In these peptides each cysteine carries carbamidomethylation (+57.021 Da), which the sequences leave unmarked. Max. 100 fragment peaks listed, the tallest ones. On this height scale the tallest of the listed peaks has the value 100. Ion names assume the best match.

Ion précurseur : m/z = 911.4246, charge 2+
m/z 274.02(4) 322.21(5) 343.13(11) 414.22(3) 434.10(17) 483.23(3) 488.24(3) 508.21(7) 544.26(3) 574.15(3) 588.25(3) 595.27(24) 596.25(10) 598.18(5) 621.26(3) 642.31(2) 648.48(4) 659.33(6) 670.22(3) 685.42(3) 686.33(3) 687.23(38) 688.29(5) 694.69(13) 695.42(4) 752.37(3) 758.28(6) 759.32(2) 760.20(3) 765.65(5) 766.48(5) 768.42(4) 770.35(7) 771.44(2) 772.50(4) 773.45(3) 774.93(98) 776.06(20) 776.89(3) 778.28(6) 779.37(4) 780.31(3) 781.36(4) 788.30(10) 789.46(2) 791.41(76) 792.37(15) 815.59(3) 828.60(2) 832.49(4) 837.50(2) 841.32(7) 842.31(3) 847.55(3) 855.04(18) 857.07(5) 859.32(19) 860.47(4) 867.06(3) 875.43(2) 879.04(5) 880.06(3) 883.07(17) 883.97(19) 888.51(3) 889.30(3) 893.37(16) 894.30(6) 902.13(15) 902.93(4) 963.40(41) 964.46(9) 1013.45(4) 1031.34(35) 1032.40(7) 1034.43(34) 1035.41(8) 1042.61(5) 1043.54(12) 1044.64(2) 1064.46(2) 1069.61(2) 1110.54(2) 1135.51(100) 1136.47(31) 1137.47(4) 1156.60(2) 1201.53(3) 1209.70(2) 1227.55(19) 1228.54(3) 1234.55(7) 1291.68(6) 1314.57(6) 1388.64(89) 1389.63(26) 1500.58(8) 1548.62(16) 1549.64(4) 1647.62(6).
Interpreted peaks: 274.02 -> b2, 322.21 -> y2, 434.10 -> b3, 508.21 -> y3, 588.25 -> b5, 595.27 -> y4, 596.25 -> y4 iso1, 659.33 -> a6, 687.23 -> b6, 688.29 -> b6 iso1, 694.69 -> y13++, 760.20 -> a7, 770.35 -> b7-H2O, 771.44 -> b7-H2O iso1, 774.93 -> y14++, 788.30 -> b7, 789.46 -> b7 iso1, 791.41 -> y6, 792.37 -> y6 iso1, 841.32 -> b8-H2O, 842.31 -> b8-H2O iso1, 855.04 -> y15++, 859.32 -> b8, 860.47 -> b8 iso1, 889.30 -> y7-NH3, 902.13 -> precursor-H2O++, 963.40 -> y8, 964.46 -> y8 iso1, 1013.45 -> b10-H2O, 1031.34 -> b10, 1032.40 -> b10 iso1, 1034.43 -> y9, 1035.41 -> y9 iso1, 1135.51 -> y10, 1136.47 -> y10 iso1, 1227.55 -> b12, 1228.54 -> b12 iso1, 1234.55 -> y11, 1291.68 -> y12, 1314.57 -> b13, 1388.64 -> y13, 1389.63 -> y13 iso1, 1500.58 -> b14, 1548.62 -> y14, 1549.64 -> y14 iso1, 1647.62 -> b15
Proposed peptide: LCCPGVTAGDPVSWFR - 99%
Elemental formula: C80H120N22O23S2
Monoisotopic mass: 1820.8338 Da
Precursor mass error: +0.5 ppm
Intensity explained: 77%
Bonds covered: 13 of 15
Precursor neutral mass: 1820.835 Da

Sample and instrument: These are CID spectra acquired on Orbitrap Fusion ETD. The fragment scans are low resolution (about ±0.5 m/z). These are synthetic peptides, not a digest.